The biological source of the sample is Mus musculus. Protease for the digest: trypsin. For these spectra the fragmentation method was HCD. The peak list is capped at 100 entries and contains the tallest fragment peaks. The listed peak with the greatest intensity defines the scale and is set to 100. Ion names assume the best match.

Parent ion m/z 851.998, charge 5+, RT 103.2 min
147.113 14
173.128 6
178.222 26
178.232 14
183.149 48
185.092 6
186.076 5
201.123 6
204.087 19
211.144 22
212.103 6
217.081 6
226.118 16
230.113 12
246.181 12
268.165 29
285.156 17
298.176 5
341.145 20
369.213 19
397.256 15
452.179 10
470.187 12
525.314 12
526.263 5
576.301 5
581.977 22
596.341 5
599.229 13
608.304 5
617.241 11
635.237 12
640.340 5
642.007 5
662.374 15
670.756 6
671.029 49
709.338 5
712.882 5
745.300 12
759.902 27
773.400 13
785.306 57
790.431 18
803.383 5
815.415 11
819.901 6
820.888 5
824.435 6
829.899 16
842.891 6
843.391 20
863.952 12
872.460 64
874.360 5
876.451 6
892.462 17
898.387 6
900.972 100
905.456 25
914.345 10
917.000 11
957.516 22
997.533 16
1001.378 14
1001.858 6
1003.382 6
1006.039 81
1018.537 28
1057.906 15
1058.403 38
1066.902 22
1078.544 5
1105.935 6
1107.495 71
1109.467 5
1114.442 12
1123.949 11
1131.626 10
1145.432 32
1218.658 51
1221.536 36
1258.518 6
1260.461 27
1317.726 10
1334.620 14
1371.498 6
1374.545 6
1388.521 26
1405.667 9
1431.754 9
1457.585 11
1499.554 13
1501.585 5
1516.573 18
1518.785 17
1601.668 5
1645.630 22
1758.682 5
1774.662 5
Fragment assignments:
y1 +K 147.113
y3 +HL 397.256
y4 +Q 525.314
y5 +H 662.374
y6 +Q 790.431
y7 +D 905.456
y8 +L 1018.537
y9 +L 1131.626
y10 +S 1218.658
y11 +V 1317.726
y13 2+ +SN 759.902
y15 2+ +PQ 872.460
y15 3+ 581.977
y16 2+ +G 900.972
y17 2+ +L 957.516
y18 2+ +P 1006.039
y18 3+ 671.029
b3 +GAT 230.113
b6 +EEE 617.241
b7 +Q 745.300
b15 1601.668
b20 2+ 1066.902
y6-NH3 773.400
y14-NH3 2+ 815.415
y15-NH3 2+ 863.952
y16-NH3 2+ 892.462
y18-NH3 2+ 997.533
b3-H2O 212.103
b4-H2O 341.145
b5-H2O 470.187
b6-H2O 599.229
b20-H2O 2+ 1057.906
int. SL-CO 173.128
int. IP-CO 183.149
int. SL 201.123
int. IP 211.144
int. SE 217.081
int. PQ 226.118
int. PLG 268.165
int. PQSNV 526.263
Proposed peptide: GATEEEQQDSGSEPRGDEDDIPLGPQSNVSLLDQHQHLK (prob. 0.99)
Modified residues: none
Monoisotopic mass: 4254.9537 Da
Intensity explained: 53%
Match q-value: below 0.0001
Order taken from the database: G1-T3, Q8-R15, G16-D20, P25-Q26, S27-N28, H37-L38